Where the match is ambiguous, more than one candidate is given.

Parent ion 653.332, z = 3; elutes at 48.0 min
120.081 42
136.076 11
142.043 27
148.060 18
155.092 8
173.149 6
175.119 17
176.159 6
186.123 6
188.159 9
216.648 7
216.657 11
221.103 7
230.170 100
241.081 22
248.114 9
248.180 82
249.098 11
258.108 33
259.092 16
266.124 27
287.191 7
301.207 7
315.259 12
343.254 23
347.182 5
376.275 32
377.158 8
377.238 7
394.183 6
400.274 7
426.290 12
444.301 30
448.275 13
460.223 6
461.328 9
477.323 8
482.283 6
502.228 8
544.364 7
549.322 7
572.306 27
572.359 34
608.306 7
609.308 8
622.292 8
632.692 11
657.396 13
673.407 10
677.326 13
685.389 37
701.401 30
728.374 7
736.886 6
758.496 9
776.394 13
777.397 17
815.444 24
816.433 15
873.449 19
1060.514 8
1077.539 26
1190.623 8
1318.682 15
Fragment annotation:
148.060  y1
343.254  b1
444.301  b2
572.359  b3
701.401  b4
815.444  b5
1077.539  b7
1190.623  b8
1318.682  b9
728.374  b10^2+
258.108  y2-H2O
259.092  y2-NH3
622.292  y5-H2O
426.290  b2-H2O
1060.514  b7-NH3
315.259  a1
544.364  a3
673.407  a4
394.183  int(QHQ)
120.081  Imm-F
230.170  whole tag
Suggested sequence: (+229.16)-LTQENFDLQHQVQE
Probability: 99%
Elemental formula: C82[13C]4H133N22[15N]O29; Explained intensity: 44%; Cleavages seen: 10 of 13; Specificity: one end was not made by the enzyme

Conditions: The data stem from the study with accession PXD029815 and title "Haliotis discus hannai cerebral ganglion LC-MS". The sample comes from Haliotis discus hannai. The sample: run type: fraction series; material: cerebral ganglion; time of day: 00:00 (group D) and 12:00 (group L) mixed in TMT set. Peptides were produced with trypsin as the protease. Instrument used: LTQ FT. Fragmentation used: HCD.